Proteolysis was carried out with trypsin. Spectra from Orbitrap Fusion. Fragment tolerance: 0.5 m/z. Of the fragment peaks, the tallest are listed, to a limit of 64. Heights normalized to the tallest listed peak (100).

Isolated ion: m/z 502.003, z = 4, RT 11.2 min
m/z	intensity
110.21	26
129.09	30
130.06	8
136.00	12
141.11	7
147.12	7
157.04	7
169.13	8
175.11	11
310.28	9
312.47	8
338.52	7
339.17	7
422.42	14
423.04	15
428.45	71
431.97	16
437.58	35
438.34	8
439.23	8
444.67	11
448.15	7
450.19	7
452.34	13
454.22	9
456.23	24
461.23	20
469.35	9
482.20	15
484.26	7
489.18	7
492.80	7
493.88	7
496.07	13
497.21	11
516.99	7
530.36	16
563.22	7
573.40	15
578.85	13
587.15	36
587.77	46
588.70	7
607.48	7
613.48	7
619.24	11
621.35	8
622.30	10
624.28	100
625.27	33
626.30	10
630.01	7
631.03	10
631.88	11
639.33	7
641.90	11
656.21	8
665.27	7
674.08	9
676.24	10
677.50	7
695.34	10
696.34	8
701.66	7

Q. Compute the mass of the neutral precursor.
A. 2003.983 Da, calculated as (m/z − 1.00728) × 4.

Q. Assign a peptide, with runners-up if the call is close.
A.
#1 RPPMHGPDGNNHAPAPLAR [99%]

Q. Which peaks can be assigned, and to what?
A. y1 (175.11), y4 (456.23), y6 (624.28), y7 (695.34), y13++ (665.27), b4 (482.20), b5 (619.24), b5++ (310.28), b6 (676.24), b8++ (444.67), b10++ (530.36), b11++ (587.15), b12+++ (437.58), y1-H2O (157.04), y4-NH3 (439.23), a1 (129.09), a4 (454.22), y6 isotope (625.27)

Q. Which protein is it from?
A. YTH domain-containing family protein (Ythdf, Q9VBZ5, Drosophila melanogaster), residues 545 to 563.

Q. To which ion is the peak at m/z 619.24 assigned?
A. m/z: 619.24 | Ion: b5 | Description: the first 5 residues (RPPMH), charge 1+

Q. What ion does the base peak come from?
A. Peak m/z 624.28 -> y6: the last 6 residues (PAPLAR), charge 1+.